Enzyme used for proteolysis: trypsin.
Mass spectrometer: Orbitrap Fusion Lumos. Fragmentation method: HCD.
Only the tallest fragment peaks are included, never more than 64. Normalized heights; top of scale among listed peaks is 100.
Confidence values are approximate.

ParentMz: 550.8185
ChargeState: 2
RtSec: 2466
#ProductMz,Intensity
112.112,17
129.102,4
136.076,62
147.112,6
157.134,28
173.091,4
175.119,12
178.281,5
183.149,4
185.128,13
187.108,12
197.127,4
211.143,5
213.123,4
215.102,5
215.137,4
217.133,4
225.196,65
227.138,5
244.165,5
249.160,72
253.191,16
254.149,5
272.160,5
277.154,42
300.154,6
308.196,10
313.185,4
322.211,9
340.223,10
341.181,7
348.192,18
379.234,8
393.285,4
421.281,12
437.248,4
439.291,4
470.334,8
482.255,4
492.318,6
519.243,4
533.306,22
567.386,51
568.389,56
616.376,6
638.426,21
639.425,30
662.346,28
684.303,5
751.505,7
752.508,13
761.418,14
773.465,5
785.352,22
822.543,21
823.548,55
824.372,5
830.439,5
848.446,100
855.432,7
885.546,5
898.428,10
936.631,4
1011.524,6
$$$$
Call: [Delta:H(2)C(2)]-LLSVEGSTLR (more likely than not, 80%)
Peak assignments:
m/z 112.112: a1
m/z 175.119: y1
m/z 225.196: a2
m/z 253.191: b2
m/z 322.211: b3-H2O
m/z 340.223: b3
m/z 421.281: b4-H2O
m/z 439.291: b4
m/z 533.306: y5
m/z 662.346: y6
m/z 761.418: y7
m/z 830.439: y8-H2O
m/z 848.446: y8